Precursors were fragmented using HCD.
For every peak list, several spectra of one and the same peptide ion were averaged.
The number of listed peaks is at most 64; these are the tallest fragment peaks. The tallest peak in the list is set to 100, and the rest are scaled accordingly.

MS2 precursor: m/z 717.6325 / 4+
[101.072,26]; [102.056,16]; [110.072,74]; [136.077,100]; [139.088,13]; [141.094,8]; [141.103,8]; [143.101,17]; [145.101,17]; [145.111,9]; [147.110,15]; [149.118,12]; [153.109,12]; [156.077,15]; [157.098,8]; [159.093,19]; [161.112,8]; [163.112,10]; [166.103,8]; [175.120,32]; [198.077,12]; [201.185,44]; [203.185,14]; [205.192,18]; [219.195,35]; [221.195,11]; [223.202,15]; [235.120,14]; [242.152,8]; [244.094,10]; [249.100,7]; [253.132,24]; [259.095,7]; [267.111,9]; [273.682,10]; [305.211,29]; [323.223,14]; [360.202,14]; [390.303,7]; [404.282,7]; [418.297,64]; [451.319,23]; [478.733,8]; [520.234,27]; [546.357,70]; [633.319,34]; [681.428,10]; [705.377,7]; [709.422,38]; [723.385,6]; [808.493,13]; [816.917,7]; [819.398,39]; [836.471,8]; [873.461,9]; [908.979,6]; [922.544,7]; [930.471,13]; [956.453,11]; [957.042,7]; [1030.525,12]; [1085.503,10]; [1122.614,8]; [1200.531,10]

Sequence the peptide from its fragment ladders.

The neutral mass is 2866.501 Da for the 4+ precursor at m/z 717.6325.

Beginning at water plus a proton (19.018), read the y ions from the C-terminus:
y1 175.120: +156.102 = R
y3 360.202: +185.082 = a gap, perhaps A + N, or G + Q
y ion 520.234: +160.032 = a gap, perhaps C + G
y ion 633.319: +113.085 = L/I
y ion 819.398: +186.079 = W
y ion 956.453: +137.055 = H
y ion 1085.503: +129.050 = E
y ion 1200.531: +115.028 = D
Gap from the last y ion to MH+: 1666.98 = an open gap

Reading the b ions from the N-terminus, with a proton (1.007) as the start:
b1 418.297: +417.290 = L/I with the terminal +304.21
b2 546.357: +128.060 = Q
b3 709.422: +163.065 = Y
b4 808.493: +99.071 = V
b5 922.544: +114.051 = N
b7 1122.614: +200.070 = a gap, perhaps A + E, or C + P

Given the precursor mass, the b ion at 1122.614 and the y ion at 1200.531 break bonds that are 545.37 apart: a gap, perhaps K(+304.21) + L/I

Result: [iTRAQ8plex]-LQYVN<200.070><545.37>DEHWL<160.032><185.082>R, incomplete where a mass is shown. L = Leu or Ile.

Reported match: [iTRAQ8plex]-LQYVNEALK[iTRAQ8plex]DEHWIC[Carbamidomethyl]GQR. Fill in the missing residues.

200.070 Da is EA, whose residues add up to 200.080.
545.37 Da is LK[iTRAQ8plex], whose residues add up to 545.384.
160.032 Da is C[Carbamidomethyl], whose residues add up to 160.031.
185.082 Da is GQ, whose residues add up to 185.080.
The peptide's calculated mass is 2866.501 Da.

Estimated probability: 0.99
Fragment ions: {"imm(Q)": 101.072, "imm(E)": 102.056, "imm(H)": 110.072, "imm(Y)": 136.077, "imm(W)": 159.093, "y(1)": 175.120, "internal-NE": 244.094, "internal-EH-18": 249.100, "internal-EH": 267.111, "cleaved tag": 305.211, "y(3)": 360.202, "a(1)": 390.303, "b(1)": 418.297, "y(7)^2": 478.733, "y(4)": 520.234, "b(2)": 546.357, "y(5)": 633.319, "a(3)": 681.428, "b(3)": 709.422, "b(4)": 808.493, "y(10)^2": 816.917, "y(6)": 819.398, "y(11)^2": 873.461, "y(12)^2": 908.979, "b(5)": 922.544, "y(7)": 956.453, "y(14)^2": 1030.525, "y(8)": 1085.503, "b(7)": 1122.614, "y(9)": 1200.531}